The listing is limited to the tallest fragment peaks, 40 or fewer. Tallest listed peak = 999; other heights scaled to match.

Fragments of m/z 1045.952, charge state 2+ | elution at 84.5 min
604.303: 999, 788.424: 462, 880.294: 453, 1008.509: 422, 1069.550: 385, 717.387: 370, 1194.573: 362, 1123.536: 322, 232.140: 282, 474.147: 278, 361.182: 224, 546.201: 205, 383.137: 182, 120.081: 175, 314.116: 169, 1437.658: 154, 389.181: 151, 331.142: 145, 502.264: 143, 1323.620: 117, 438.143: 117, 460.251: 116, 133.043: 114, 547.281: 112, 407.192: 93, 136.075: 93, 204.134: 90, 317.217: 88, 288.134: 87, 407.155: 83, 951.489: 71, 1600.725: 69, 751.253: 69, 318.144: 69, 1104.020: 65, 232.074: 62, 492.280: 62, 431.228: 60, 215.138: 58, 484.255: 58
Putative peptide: C(cam)VAC(cam)YNEADGYAIGSVEGR
Chance of being right: 99%
PTMs: carbamidomethylation on C1 and carbamidomethylation on C4 | Calculated mass: 2089.8833 Da | Intensity explained: 68% | Backbone bonds with an ion: 15 of 18 | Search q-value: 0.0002 | Organism: Saccharomyces cerevisiae | Order not shown by the fragments: C1-A3, G18-R19
Annotated peaks:
604.303: 999 <y6>, 788.424: 462 <y8>, 880.294: 453 <b7-NH3>, 1008.509: 422 <y10>, 1069.550: 385 <?>, 717.387: 370 <y7>, 1194.573: 362 <y12>, 1123.536: 322 <y11>, 232.140: 282 <y2>, 474.147: 278 <?>, 361.182: 224 <y3>, 546.201: 205 <?>, 383.137: 182 <?>, 120.081: 175 <?>, 314.116: 169 <?>, 1437.658: 154 <y14>, 389.181: 151 <?>, 331.142: 145 <b3>, 502.264: 143 <?>, 1323.620: 117 <y13>, 438.143: 117 <int C(cam)YN>, 460.251: 116 <y4>, 133.043: 114 <a1>, 547.281: 112 <y5>, 407.192: 93 <?>, 136.075: 93 <imm(Y)>, 204.134: 90 <?>, 317.217: 88 <?>, 288.134: 87 <?>, 407.155: 83 <int YNE>, 951.489: 71 <y9>, 1600.725: 69 <y15>, 751.253: 69 <b6-NH3>, 318.144: 69 <?>, 1104.020: 65 <?>, 232.074: 62 <int AC(cam)>, 492.280: 62 <?>, 431.228: 60 <?>, 215.138: 58 <?>, 484.255: 58 <?>

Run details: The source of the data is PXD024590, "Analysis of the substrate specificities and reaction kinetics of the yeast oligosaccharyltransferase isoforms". Sampled organism(s): Saccharomyces cerevisiae. Experimental condition: strain: BY4742 derivative; material: purified oligosaccharyltransferase complex; genotype: OST3 complex only (ost6 deletion, OST3 overexpression, OST4-1D4 tag); extract: tryptic peptides, EndoH deglycosylated. Digested with trypsin. The measurements used Q Exactive as the mass spectrometer and HCD for fragmentation.